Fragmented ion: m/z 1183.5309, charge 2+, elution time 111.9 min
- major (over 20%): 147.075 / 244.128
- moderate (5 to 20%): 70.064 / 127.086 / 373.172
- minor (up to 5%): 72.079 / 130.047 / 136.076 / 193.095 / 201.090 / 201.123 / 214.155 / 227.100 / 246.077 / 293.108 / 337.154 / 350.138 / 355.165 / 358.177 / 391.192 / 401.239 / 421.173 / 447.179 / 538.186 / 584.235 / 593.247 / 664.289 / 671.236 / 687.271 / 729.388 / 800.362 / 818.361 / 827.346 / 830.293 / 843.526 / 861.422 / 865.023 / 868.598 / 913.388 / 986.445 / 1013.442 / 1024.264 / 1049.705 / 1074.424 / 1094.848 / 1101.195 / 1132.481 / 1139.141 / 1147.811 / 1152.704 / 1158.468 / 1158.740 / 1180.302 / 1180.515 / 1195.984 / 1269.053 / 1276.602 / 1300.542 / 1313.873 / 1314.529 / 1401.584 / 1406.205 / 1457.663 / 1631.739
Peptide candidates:
1) EAMK[Carbamyl]SDIFSQLMDYAGYEPQ	70%
2) [Carbamyl]-EAMKSDIFSQLMDYAGYEPQ	15%
Same sequence; the site is what is uncertain.
Protein's organism: Haloferax mediterranei
Interpreted peaks, taking the likeliest candidate:
70.064,immonium P
130.047,y(1)-17
136.076,immonium Y
147.075,y(1)
201.090,b(2)
227.100,y(2)-17
244.128,y(2)
293.108,internal-YE
355.165,y(3)-18
373.172,y(3)
593.247,y(5)
664.289,y(6)
687.271,b(6)-18
800.362,b(7)-18
818.361,b(7)
827.346,y(7)
1180.515,b(10)
1276.602,b(11)-17
1314.529,y(11)
1401.584,y(12)

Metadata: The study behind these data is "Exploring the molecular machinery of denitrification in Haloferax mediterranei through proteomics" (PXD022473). Species sampled: Haloferax mediterranei ATCC 33500. The sample: strain: R-4 (ATCC 33500); material: membrane fraction (detergent micelles); genotype: wild type; treatment: anaerobic with 50 mM nitrate (denitrifying); time: 6 days anaerobic incubation; medium: 20% salt water with 0.5% yeast extract; extract: Triton X-100 solubilised membrane proteins; method: reversed-phase peptide LC, positive ESI QTOF, Auto MS/MS. Proteins were digested with trypsin. Fragment ions were generated by CID.